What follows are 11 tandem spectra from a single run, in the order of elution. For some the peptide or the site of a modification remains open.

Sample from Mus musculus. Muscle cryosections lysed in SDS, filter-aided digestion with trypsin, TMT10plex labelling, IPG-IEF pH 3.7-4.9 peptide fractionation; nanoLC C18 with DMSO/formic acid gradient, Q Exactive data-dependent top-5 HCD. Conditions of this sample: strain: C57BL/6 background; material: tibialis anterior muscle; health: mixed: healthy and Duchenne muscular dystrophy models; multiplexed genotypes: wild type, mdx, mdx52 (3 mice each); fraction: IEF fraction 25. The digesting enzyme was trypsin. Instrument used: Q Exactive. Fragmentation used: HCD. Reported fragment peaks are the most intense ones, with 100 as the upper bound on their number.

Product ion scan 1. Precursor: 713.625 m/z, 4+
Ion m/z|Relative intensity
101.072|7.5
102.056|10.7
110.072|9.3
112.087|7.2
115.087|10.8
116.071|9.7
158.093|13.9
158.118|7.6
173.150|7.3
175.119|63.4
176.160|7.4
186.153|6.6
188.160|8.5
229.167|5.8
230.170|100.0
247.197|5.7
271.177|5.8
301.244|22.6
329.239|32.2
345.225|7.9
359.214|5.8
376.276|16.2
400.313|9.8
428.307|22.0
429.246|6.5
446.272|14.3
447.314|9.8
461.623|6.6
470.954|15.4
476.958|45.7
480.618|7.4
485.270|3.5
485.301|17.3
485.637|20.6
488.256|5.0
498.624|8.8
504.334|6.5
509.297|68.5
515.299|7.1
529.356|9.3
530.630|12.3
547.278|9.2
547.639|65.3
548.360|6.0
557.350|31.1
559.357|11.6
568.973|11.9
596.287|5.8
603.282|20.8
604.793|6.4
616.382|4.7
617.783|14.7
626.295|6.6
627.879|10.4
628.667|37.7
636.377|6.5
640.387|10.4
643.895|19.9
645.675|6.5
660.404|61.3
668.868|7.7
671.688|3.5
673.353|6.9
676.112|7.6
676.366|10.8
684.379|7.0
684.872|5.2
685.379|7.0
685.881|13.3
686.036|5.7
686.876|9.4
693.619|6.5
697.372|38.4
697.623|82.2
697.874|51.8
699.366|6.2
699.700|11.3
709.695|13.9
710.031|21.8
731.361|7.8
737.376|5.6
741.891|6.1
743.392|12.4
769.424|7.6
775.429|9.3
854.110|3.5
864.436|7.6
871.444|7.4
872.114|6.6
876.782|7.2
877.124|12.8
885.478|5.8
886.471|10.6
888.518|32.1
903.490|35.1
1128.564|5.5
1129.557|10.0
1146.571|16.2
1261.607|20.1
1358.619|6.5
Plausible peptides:
1) (+229.16)-VVEM(+15.99)EQK(+229.16)RN(+0.98)DQDQDTITGLR with an M+1 precursor | 70%
2) (+229.16)-VVEM(+15.99)EQ(+0.98)K(+229.16)RNDQDQDTITGLR with an M+1 precursor | 15%
Interpreted peaks under the best match: 230.170 whole tag, 697.623 prec-CH4SO++++ M+1, 175.119 y1, 660.404 y6, 697.874 prec-CH4SO++++ M+2, 697.372 prec-CH4SO++++, 903.490 y8, 329.239 b1, 557.350 b3, 301.244 a1, 428.307 b2, 1261.607 y11, 1146.571 y10, 446.272 y4, 158.093 y1-NH3, 530.630 b9+++, 568.973 b10+++, 559.357 y5, 102.056 immonium E, 886.471 y8-NH3, 640.387 b4-CH4SO, 1129.557 y10-NH3, 400.313 a2, 775.429 y7, 529.356 a3, 345.225 y3, 101.072 immonium Q, 112.087 immonium R-NH3, 673.353 y15+++, 1358.619 y12-H2O, 429.246 y4-NH3, 885.478 y8-H2O, 271.177 y2-NH3, 1128.564 y10-H2O

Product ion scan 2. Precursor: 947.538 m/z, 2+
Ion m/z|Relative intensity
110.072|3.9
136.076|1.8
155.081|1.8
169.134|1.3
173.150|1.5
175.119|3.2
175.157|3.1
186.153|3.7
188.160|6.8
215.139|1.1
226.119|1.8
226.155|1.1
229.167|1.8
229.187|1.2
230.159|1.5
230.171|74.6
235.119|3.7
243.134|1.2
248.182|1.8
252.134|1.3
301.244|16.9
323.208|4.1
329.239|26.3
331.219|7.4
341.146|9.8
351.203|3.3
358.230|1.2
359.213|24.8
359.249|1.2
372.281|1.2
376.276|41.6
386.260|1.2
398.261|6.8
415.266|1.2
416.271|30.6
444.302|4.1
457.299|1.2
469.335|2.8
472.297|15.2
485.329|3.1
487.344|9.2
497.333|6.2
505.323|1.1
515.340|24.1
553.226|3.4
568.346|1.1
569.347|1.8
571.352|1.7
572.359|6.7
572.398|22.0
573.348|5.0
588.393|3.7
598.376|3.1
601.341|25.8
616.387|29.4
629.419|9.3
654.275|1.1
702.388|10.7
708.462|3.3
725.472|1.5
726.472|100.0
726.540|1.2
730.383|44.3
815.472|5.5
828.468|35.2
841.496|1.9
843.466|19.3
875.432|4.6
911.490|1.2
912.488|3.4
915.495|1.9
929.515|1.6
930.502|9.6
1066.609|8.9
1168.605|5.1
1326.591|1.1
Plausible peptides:
1) (+229.16)-VSVTPDPQDPGPVK(+229.16) | 99%
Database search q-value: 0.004 | Termini: one end was not made by the enzyme | Stretches of unproven order: P5-D6, P7-Q8, P12-V13
Interpreted peaks: 726.472 y5, 230.171 whole tag, 376.276 y1, 828.468 b6, 416.271 b2, 616.387 b4, 329.239 b1, 515.340 b3, 572.398 y3, 301.244 a1, 341.146 internal DPQ, 629.419 y4, 487.344 a3, 1066.609 y8, 398.261 b2-H2O, 497.333 b3-H2O, 1168.605 b9, 588.393 a4, 553.226 internal PDPQD, 351.203 internal PGPV, 598.376 b4-H2O, 841.496 y6, 155.081 internal PG, 226.119 internal PQ, 252.134 internal PGP, 359.249 y1-NH3

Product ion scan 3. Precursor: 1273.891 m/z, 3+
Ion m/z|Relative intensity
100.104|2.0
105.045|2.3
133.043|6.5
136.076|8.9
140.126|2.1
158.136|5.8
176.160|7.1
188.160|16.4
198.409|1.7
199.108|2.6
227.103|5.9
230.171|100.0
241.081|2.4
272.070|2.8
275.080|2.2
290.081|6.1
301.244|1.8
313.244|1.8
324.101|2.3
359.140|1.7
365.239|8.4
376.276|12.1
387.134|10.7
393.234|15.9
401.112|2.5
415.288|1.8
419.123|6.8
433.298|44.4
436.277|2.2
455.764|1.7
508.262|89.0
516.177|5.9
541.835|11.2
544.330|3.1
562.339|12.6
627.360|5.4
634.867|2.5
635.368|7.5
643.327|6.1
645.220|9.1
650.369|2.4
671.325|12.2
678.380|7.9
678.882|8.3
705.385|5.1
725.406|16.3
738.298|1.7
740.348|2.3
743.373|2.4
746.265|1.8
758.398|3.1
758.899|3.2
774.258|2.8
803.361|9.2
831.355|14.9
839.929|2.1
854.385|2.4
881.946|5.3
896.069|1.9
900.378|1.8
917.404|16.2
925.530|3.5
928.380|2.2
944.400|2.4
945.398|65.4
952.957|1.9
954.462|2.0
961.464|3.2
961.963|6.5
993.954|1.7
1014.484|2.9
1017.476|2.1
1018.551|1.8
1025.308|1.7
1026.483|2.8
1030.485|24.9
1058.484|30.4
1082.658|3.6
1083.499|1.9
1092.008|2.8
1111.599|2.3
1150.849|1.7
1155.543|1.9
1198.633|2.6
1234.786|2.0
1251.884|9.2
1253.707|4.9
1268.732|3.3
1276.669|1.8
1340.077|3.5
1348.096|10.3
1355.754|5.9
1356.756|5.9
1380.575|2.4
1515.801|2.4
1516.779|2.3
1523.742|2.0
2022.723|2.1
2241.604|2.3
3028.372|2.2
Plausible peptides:
1) (+229.16)-YDYC(+57.02)NIPEC(+57.02)EEEC(+57.02)M(+15.99)YC(+57.02)SGEK(+229.16)YEGK(+229.16) with an M+3 precursor | 95%
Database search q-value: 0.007 | Stretches of unproven order: E8-M14, G18-E19
Interpreted peaks: 230.171 whole tag, 508.262 b2, 945.398 b5, 433.298 y2, 1058.484 b6, 1030.485 a6, 725.406 y4, 917.404 a5, 393.234 b1, 831.355 b4, 562.339 y3, 671.325 b3, 376.276 y1, 541.835 y5++, 387.134 internal PEC(+57.02), 803.361 a4, 645.220 internal PEC(+57.02)EE, 136.076 immonium Y, 365.239 a1, 678.882 y8++ M+1, 678.380 y8++, 635.368 y7++ M+1, 419.123 internal EC(+57.02)E, 133.043 immonium C(cam), 643.327 a3, 290.081 internal EC(+57.02), 516.177 internal PEC(+57.02)E, 227.103 internal PE, 1356.756 y8 M+1, 1355.754 y8, 1082.658 y5, 1268.732 y7, 758.899 y9++ M+1, 758.398 y9++, 544.330 y3-H2O, 774.258 internal PEC(+57.02)EEE, 272.070 internal EC(+57.02)-H2O, 199.108 internal PE-CO, 401.112 internal EC(+57.02)E-H2O, 634.867 y7++, 650.369 internal EK(+229.16)Y, 1515.801 y9, 324.101 internal YC(+57.02), 928.380 b5-NH3, 275.080 internal C(+57.02)N, 839.929 y10++, 1155.543 b7, 415.288 y2-H2O

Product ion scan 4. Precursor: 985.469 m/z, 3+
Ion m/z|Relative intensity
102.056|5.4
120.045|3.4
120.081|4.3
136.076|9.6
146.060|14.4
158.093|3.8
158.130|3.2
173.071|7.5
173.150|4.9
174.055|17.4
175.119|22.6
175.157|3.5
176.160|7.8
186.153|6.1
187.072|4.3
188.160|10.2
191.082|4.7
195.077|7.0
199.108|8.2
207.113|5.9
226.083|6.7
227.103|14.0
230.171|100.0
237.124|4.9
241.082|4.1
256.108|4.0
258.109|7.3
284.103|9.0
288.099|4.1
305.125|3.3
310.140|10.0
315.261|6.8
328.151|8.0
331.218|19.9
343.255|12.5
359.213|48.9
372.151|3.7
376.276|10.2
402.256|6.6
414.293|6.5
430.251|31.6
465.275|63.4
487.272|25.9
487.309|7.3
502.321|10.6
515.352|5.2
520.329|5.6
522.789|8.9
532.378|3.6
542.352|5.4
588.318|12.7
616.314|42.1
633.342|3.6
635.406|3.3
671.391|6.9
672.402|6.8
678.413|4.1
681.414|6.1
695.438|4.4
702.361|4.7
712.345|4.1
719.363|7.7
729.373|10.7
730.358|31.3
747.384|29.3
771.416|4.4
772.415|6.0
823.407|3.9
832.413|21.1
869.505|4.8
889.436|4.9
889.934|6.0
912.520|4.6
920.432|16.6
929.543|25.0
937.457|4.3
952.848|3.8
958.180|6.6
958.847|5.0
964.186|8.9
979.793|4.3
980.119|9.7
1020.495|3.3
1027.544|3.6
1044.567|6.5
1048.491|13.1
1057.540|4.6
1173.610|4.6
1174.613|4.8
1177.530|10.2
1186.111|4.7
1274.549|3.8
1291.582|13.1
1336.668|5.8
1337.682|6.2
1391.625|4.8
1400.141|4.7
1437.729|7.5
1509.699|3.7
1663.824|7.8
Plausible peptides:
1) (+229.16)-EAGENW(+3.99)QENPETYEDSFYK(+229.16)R | 90%
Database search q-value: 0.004 | Stretches of unproven order: P10-E11, S16-F17
Interpreted peaks: 230.171 whole tag, 465.275 y5++, 359.213 b1, 616.314 b4, 430.251 b2, 730.358 b5, 487.272 b3, 929.543 y5, 175.119 y1, 832.413 y11++, 331.218 a1, 920.432 b6, 227.103 internal PE, 1048.491 b7, 1291.582 b9, 588.318 a4, 1177.530 b8, 310.140 internal PET-H2O, 980.119 prec-NH3+++ M+1, 136.076 immonium Y, 522.789 y6++, 199.108 internal PE-CO, 328.151 internal PET, 1663.824 y11, 719.363 y9++, 1437.729 y9, 258.109 internal QE, 402.256 a2, 1044.567 y6, 1337.682 y8 M+1, 889.934 y12++ M+1, 1336.668 y8, 102.056 immonium E, 515.352 y2-NH3, 889.436 y12++, 1174.613 y7 M+1, 702.361 a5, 912.520 y5-NH3, 1173.610 y7, 695.438 y3, 979.793 prec-NH3+++, 120.081 immonium F, 187.072 internal GE, 678.413 y3-NH3, 712.345 b5-H2O, 823.407 y11-H2O++, 158.093 y1-NH3, 1274.549 b9-NH3, 372.151 internal QEN, 1027.544 y6-NH3, 532.378 y2, 1020.495 a7, 305.125 internal NW(+3.99)

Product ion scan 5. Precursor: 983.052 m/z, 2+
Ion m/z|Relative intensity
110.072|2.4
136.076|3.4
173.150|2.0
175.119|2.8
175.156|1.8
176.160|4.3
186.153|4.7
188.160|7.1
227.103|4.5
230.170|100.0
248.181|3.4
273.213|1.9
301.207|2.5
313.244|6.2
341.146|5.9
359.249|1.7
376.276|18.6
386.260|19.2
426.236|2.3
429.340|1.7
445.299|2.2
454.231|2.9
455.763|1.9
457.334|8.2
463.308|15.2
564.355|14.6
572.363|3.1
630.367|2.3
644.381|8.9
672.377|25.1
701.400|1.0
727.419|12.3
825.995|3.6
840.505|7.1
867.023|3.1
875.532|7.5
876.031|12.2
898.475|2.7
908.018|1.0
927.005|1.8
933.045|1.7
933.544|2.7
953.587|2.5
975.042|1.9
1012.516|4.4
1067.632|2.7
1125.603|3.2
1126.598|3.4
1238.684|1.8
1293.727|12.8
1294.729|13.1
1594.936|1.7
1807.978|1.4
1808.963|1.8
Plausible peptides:
1) (+229.16)-DVK(+100.02)PENLLYTSK(+229.16) | 90%
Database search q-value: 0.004 | Stretches of unproven order: D1-K3, P4-E5
Interpreted peaks: 230.170 whole tag, 672.377 b3, 376.276 y1, 463.308 y2, 564.355 y3, 1294.729 y9 M+1, 1293.727 y9, 727.419 y4, 644.381 a3, 840.505 y5, 341.146 internal PEN, 1012.516 b6, 136.076 immonium Y, 1126.598 b7 M+1, 1125.603 b7, 454.231 internal PENL, 1067.632 y7, 898.475 b5, 953.587 y6, 445.299 y2-H2O, 1238.684 b8, 359.249 y1-NH3

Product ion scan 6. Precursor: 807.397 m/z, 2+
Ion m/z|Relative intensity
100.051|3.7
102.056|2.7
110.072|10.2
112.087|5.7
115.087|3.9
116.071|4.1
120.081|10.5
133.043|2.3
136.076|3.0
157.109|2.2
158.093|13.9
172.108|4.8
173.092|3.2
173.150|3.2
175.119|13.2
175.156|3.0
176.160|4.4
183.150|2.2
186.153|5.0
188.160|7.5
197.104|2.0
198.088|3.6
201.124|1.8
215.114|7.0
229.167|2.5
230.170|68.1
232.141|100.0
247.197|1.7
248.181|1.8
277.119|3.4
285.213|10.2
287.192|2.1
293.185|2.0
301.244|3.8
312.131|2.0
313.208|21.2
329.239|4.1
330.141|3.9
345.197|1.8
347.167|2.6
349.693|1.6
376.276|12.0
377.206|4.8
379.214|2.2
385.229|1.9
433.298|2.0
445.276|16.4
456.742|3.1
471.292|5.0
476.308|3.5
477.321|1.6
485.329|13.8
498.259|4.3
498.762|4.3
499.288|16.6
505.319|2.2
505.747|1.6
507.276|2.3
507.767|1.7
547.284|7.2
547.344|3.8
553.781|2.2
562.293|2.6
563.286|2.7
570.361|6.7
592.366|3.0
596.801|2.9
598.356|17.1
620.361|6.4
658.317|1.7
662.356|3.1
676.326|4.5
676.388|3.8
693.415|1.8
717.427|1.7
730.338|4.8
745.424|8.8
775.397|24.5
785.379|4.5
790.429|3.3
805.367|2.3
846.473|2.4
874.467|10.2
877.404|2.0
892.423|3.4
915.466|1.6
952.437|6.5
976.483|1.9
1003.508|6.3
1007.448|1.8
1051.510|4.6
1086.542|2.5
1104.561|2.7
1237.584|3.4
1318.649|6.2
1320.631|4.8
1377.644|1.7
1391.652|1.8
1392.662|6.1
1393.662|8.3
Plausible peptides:
1) (+229.16)-M(+15.99)WVFEETVN(+0.98)GR | 99%
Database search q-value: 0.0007 | Stretches of unproven order: T7-V8
Interpreted peaks: 232.141 y2, 230.170 whole tag, 775.397 prec-CH4SO++, 598.356 b3-CH4SO, 499.288 b2-CH4SO, 158.093 y1-NH3, 175.119 y1, 120.081 immonium F, 874.467 b5-CH4SO, 745.424 b4-CH4SO, 547.284 y5, 215.114 y2-NH3, 952.437 y8, 1003.508 b6-CH4SO, 1318.649 b9-CH4SO, 112.087 immonium R-NH3, 377.206 b1, 1051.510 y9, 676.326 y6, 330.141 y3-NH3, 1237.584 y10, 662.356 b3, 102.056 immonium E, 563.286 b2, 1104.561 b7-CH4SO, 347.167 y3, 805.367 y7, 157.109 y1-H2O, 658.317 y6-H2O

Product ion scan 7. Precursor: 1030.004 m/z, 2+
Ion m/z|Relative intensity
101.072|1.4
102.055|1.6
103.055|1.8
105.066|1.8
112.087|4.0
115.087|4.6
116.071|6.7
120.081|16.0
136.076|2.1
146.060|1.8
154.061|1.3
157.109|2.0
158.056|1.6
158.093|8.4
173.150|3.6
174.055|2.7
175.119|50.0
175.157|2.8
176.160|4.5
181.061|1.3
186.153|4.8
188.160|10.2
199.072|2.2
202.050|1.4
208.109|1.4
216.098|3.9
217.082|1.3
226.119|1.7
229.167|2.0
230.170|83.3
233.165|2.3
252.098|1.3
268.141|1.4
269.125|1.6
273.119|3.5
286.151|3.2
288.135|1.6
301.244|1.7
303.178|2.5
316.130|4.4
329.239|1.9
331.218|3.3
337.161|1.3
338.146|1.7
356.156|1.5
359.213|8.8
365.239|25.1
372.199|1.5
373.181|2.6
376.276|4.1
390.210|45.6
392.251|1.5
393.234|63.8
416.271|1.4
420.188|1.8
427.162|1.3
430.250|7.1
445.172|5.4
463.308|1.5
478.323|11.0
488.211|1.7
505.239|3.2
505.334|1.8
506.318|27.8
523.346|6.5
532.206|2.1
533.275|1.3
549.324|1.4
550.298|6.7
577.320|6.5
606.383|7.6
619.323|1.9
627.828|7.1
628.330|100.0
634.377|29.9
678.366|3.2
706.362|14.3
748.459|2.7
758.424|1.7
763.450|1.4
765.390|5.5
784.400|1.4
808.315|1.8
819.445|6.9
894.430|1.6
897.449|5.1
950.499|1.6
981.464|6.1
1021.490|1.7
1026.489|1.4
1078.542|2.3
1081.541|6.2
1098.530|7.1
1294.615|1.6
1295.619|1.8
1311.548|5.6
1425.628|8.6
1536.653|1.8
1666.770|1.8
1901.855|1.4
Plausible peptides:
1) (+229.16)-YIQPW(+31.99)ESEFIDSQR | 85%
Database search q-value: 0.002 | Stretches of unproven order: P4-E6, F9-I10
Interpreted peaks: 230.170 whole tag, 393.234 b1, 175.119 y1, 390.210 y3, 634.377 b3, 506.318 b2, 365.239 a1, 120.081 immonium F, 478.323 a2, 1425.628 y11, 158.093 y1-NH3, 606.383 a3, 981.464 y8, 1311.548 y10-NH3, 765.390 y6, 445.172 internal PW(+31.99)E, 316.130 internal PW(+31.99), 112.087 immonium R-NH3, 216.098 internal SQ, 505.239 y4, 286.151 y2-NH3, 373.181 y3-NH3, 303.178 y2, 1078.542 b6, 199.072 internal ES-H2O, 136.076 immonium Y, 532.206 internal PW(+31.99)ES, 157.109 y1-H2O, 1536.653 y12-NH3, 1295.619 b8 M+1, 808.315 internal PW(+31.99)ESEF, 1666.770 y13, 488.211 y4-NH3, 1021.490 prec-NH3++, 226.119 internal QP, 102.055 immonium E, 894.430 y7, 288.135 internal PW(+31.99)-CO, 1294.615 b8, 372.199 y3-H2O, 101.072 immonium Q, 217.082 internal ES, 427.162 internal PW(+31.99)E-H2O

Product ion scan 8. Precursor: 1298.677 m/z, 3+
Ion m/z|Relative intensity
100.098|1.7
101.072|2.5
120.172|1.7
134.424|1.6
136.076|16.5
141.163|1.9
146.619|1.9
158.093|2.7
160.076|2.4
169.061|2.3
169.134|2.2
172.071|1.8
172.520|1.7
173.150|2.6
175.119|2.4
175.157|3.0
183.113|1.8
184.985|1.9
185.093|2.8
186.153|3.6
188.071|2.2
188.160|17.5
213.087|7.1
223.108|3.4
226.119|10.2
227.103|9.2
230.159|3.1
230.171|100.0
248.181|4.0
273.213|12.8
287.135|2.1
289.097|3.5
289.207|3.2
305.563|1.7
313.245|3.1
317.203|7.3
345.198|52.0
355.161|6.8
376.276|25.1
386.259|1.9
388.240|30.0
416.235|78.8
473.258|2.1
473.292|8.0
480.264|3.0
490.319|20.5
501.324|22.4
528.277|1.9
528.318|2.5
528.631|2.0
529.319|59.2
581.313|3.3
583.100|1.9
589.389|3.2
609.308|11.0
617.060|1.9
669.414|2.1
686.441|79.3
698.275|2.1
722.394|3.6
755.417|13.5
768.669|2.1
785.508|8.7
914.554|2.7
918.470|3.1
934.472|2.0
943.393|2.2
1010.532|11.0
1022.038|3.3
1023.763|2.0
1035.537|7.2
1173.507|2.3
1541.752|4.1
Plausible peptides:
1) (+229.16)-DALPEYSTFDVNMK(+229.16)PVPQEAC(+57.02)QEVPVNK(+229.16) with an M+1 precursor | 90%
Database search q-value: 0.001 | Stretches of unproven order: P4-E5, S7-K14, P15-Q22
Interpreted peaks: 230.171 whole tag, 686.441 y4, 416.235 b2, 529.319 b3, 345.198 b1, 388.240 a2, 376.276 y1, 501.324 a3, 490.319 y2, 136.076 immonium Y, 755.417 b5, 226.119 internal PQ, 227.103 internal PE, 785.508 y5, 473.292 y2-NH3, 317.203 a1, 1035.537 b14++, 355.161 internal PQE, 289.097 internal C(+57.02)Q, 589.389 y3, 918.470 b6, 914.554 y6, 101.072 immonium Q, 669.414 y4-NH3

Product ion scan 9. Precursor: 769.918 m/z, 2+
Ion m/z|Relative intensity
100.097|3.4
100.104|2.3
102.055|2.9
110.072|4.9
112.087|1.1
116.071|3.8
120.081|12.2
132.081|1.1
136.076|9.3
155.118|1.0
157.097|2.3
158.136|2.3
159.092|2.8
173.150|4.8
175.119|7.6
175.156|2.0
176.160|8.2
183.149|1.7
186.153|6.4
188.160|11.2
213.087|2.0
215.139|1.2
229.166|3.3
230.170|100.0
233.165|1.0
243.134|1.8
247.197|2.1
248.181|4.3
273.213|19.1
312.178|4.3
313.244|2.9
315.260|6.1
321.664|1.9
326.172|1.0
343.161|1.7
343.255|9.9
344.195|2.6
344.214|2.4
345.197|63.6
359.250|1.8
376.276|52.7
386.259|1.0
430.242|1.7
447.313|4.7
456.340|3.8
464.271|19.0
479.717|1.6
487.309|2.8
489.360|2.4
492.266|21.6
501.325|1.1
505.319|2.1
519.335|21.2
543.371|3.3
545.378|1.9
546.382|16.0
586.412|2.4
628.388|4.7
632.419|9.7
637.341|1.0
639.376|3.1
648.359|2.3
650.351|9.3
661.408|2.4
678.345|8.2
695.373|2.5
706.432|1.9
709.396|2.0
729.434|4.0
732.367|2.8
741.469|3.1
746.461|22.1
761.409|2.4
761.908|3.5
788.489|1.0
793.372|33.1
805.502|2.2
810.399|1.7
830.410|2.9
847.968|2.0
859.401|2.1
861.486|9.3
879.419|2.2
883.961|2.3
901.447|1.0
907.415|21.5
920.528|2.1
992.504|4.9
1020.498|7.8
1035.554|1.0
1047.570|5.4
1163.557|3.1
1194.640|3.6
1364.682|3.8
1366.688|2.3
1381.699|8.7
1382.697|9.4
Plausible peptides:
1) (+229.16)-DFWDNLE(+14.02)K(+229.16) | 90%
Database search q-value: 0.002 | Stretches of unproven order: none
Interpreted peaks: 230.170 whole tag, 345.197 b1, 376.276 y1, 793.372 b4, 746.461 y4, 492.266 b2, 907.415 b5, 519.335 y2, 464.271 a2, 120.081 immonium F, 632.419 y3, 650.351 a3, 861.486 y5, 678.345 b3, 1020.498 b6, 1047.570 y6, 992.504 a6, 729.434 y4-NH3, 1194.640 y7, 761.908 prec-NH3++ M+1, 1163.557 b7, 159.092 immonium W, 761.409 prec-NH3++, 879.419 a5, 359.250 y1-NH3, 343.161 internal DNL, 501.325 y2-H2O

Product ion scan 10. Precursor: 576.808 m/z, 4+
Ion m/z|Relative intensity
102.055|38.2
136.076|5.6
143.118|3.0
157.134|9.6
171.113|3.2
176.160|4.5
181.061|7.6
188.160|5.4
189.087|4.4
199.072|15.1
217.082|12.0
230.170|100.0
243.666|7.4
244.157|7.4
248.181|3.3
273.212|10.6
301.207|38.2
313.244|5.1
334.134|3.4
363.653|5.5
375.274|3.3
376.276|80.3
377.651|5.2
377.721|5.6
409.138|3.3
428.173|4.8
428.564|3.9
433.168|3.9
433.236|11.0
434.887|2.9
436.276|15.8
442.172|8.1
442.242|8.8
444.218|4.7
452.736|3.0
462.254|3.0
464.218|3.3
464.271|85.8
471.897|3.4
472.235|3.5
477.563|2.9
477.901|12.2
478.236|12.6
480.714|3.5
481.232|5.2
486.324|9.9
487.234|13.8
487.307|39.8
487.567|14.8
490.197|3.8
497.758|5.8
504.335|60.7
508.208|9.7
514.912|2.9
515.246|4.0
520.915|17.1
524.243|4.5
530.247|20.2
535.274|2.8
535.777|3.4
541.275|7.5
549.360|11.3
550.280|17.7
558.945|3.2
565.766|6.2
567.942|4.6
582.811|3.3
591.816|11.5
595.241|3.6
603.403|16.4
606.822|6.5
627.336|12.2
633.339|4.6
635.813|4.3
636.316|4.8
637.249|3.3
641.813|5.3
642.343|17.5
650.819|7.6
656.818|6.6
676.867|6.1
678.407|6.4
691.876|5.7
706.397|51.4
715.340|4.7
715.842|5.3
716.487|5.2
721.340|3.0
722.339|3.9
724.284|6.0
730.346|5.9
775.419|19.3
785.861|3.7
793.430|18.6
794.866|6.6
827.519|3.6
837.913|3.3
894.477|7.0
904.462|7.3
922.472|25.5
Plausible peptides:
1) (+229.16)-AYLESEVAISEELVQK(+229.16), carrying a calcium ion in place of two protons (+37.947 Da) at an undetermined site | 90%
Interpreted peaks: 230.170 whole tag, 464.271 b2, 376.276 y1, 504.335 y2, 706.397 b4, 487.307 y2-NH3, 102.055 immonium E, 301.207 b1, 922.472 b6, 775.419 b5-H2O, 793.430 b5, 550.280 y7++, 642.343 y9++, 603.403 y3, 436.276 a2, 199.072 internal ES-H2O, 217.082 internal ES, 549.360 a3, 433.236 y5-H2O++, 273.212 a1, 486.324 y2-H2O, 508.208 internal E(+37.95)LVQ, 442.242 y5++, 541.275 y7-H2O++, 244.157 y2-NH3++, 904.462 b6-H2O, 894.477 a6, 606.822 y8++, 678.407 a4, 497.758 y6-H2O++, 691.876 y10++, 136.076 immonium Y, 716.487 y4, 633.339 y9-H2O++, 189.087 internal ES-CO, 171.113 internal VA, 143.118 internal VA-CO

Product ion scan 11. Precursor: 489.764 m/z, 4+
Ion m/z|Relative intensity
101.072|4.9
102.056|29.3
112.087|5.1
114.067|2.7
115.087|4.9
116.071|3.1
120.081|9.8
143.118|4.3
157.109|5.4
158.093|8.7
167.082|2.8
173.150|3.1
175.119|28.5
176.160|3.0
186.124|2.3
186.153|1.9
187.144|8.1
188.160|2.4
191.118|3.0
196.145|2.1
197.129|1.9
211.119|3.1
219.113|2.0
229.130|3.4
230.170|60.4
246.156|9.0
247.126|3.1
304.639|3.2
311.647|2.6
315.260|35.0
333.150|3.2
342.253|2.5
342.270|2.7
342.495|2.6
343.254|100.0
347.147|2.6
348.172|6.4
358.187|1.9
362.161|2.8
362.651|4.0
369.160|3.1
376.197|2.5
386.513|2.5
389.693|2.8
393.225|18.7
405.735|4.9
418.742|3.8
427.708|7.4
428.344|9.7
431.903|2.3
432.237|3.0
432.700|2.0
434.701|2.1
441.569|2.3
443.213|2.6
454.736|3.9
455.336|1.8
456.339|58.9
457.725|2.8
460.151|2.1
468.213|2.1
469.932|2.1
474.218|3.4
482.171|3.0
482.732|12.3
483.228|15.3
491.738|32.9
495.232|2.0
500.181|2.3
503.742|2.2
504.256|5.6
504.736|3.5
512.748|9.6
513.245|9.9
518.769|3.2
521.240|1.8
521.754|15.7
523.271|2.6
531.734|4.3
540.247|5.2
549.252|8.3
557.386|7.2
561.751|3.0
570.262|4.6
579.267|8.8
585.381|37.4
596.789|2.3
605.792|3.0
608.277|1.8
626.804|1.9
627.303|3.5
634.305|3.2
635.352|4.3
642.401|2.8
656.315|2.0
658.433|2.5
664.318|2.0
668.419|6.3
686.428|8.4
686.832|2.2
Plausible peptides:
1) (+229.16)-LLETIDQLQLEFAR, carrying a calcium ion in place of two protons (+37.947 Da) at an undetermined site | 90%
Interpreted peaks: 343.254 b1, 230.170 whole tag, 456.339 b2, 585.381 b3, 315.260 a1, 102.056 immonium E, 175.119 y1, 393.225 y3, 521.754 y8++, 513.245 y8-NH3++, 120.081 immonium F, 428.344 a2, 512.748 y8-H2O++, 246.156 y2, 579.267 y9++, 158.093 y1-NH3, 686.428 b4, 557.386 a3, 668.419 b4-H2O, 157.109 y1-H2O, 112.087 immonium R-NH3, 101.072 immonium Q, 570.262 y9-H2O++, 229.130 y2-NH3, 191.118 internal FA-CO, 457.725 y7++, 376.197 y3-NH3, 658.433 a4, 219.113 internal FA, 626.804 y10-H2O++